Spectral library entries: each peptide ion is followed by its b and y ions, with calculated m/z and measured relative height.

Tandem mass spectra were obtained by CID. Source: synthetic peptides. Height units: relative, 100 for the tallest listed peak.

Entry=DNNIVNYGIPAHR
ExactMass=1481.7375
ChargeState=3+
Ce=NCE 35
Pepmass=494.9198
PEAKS
175.119|2 = y1
192.111|1 = y3++
230.077|8 = b2
240.638|10 = y4++
297.180|1 = y5++
312.178|1 = y2
325.690|3 = y6++
344.120|7 = b3
383.215|1 = y3
407.222|3 = y7++
457.204|21 = b4
464.243|11 = y8++
480.268|25 = y4
513.778|100 = y9++
556.273|3 = b5
570.320|15 = y10++
627.341|21 = y11++
650.373|3 = y6
654.820|2 = b12++
670.315|1 = b6
684.363|1 = y12++
813.437|1 = y7
833.379|1 = b7
890.400|3 = b8
927.480|1 = y8
1003.484|1 = b9
1026.548|1 = y9
$$$$

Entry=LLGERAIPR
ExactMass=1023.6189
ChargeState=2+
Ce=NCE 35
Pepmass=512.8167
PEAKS
175.119|20 = y1
227.175|10 = b2
272.172|46 = y2
284.197|3 = b3
285.174|1 = b5++
306.701|73 = y5++
371.222|4 = y6++
377.235|1 = b7++
385.256|16 = y3
399.733|19 = y7++
413.239|3 = b4
425.761|1 = b8++
456.275|58 = y8++
456.293|58 = y4
569.341|17 = b5
612.394|9 = y5
640.378|17 = b6
741.437|1 = y6
753.462|100 = b7
798.458|11 = y7
850.515|23 = b8
911.542|1 = y8
$$$$

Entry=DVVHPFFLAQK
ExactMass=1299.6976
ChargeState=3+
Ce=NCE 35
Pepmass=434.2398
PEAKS
147.113|1 = y1
173.608|1 = y3++
215.103|15 = b2
226.119|1 = b4++
230.150|1 = y4++
275.171|1 = y2
303.684|1 = y5++
314.171|1 = b3
346.208|3 = y3
348.179|1 = b6++
377.218|1 = y6++
421.713|1 = b7++
425.745|4 = y7++
451.230|1 = b4
459.293|2 = y4
478.255|1 = b8++
494.274|4 = y8++
513.774|1 = b9++
543.808|100 = y9++
548.283|1 = b5
577.803|1 = b10++
593.343|1 = y10++
606.361|1 = y5
695.351|1 = b6
753.429|1 = y6
842.420|1 = b7
850.482|5 = y7
955.504|1 = b8
1026.541|1 = b9
$$$$

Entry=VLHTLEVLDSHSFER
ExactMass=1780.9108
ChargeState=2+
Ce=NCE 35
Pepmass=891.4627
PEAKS
304.162|2 = y2
350.219|13 = b3
439.194|1 = y7++
451.230|19 = y3
451.266|19 = b4
453.276|1 = b8++
510.790|1 = b9++
538.262|22 = y4
545.270|1 = y9++
554.306|1 = b10++
564.350|14 = b5
609.791|1 = y10++
622.835|1 = b11++
666.333|2 = y11++
666.351|2 = b12++
675.321|30 = y5
693.393|41 = b6
716.857|10 = y12++
739.886|1 = b13++
762.353|93 = y6
785.386|100 = y13++
792.461|54 = b7
804.407|3 = b14++
841.928|13 = y14++
877.380|73 = y7
905.545|24 = b8
990.464|88 = y8
1020.572|46 = b9
1089.532|73 = y9
1107.604|13 = b10
1218.575|87 = y10
1244.663|9 = b11
1331.659|60 = y11
1331.695|60 = b12
1432.707|43 = y12
1478.764|3 = b13
1569.766|3 = y13
1607.806|11 = b14
$$$$

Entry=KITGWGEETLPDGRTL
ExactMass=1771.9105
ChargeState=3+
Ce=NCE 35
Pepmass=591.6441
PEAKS
195.129|1 = y3++
233.150|1 = y2
242.186|1 = b2
281.153|1 = y5++
322.182|1 = b6++
329.680|40 = y6++
343.234|1 = b3
386.222|4 = y7++
386.703|1 = b7++
389.251|1 = y3
400.255|1 = b4
436.745|41 = y8++
446.272|4 = y4
451.224|73 = b8++
501.748|7 = b9++
558.290|82 = b10++
561.299|5 = y5
606.817|1 = b11++
643.356|1 = b6
658.352|100 = y6
664.330|3 = b12++
687.338|1 = y12++
692.841|1 = b13++
715.849|2 = y13++
766.373|2 = y14++
771.436|5 = y7
772.399|3 = b7
821.415|12 = b15++
822.915|90 = y15++
872.484|37 = y8
901.441|54 = b8
1001.526|1 = y9
1002.489|7 = b9
1115.573|14 = b10
1130.569|1 = y10
1187.590|1 = y11
1327.653|1 = b12
$$$$